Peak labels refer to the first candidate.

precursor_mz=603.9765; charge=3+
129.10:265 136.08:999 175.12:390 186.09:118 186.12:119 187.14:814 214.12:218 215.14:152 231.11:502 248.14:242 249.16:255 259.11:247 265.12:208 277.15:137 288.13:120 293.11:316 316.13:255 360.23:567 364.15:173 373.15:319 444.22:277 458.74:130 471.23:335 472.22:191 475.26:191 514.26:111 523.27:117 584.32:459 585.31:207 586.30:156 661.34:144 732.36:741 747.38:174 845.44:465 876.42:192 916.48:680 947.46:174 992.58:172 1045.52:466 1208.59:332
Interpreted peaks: 175.12 y1 +R, 360.23 y3 +GK, 475.26 y4 +D, 732.36 y6 +EQ, 845.44 y7 +L, 916.48 y8 +A, 458.74 y8(2+), 1045.52 y9 +E, 523.27 y9(2+), 1208.59 y10 +Y, 661.34 y11(2+) +I, 514.26 y9-H2O(2+), 259.11 b2-NH3, 316.13 b3-NH3, 373.15 b4-NH3, 471.23 b5-H2O, 472.22 b5-NH3, 584.32 b6-H2O, 747.38 b7-H2O, 876.42 b8-H2O, 947.46 b9-H2O, 248.14 a2, 186.12 GK internal, 214.12 GGV internal, 249.16 IY-CO internal, 265.12 YE-CO internal, 277.15 IY internal, 293.11 YE internal, 364.15 YEA internal, 136.08 imm Y
Candidate: QFGGVIYEALEQDGKR (99%)
Mods: none | Calculated monoisotopic mass: 1808.9057 Da | Matched intensity: 77% | Backbone bonds with an ion: 9 of 15 | Precursor neutral mass: 1808.908 Da

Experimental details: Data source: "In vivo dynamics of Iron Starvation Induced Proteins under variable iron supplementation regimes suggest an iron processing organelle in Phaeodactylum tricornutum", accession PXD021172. The origin of the sample is Phaeodactylum tricornutum. Conditions of this sample: material: cells. The proteins were cleaved with trypsin. The mass spectrometer used for acquisition was Q Exactive Plus.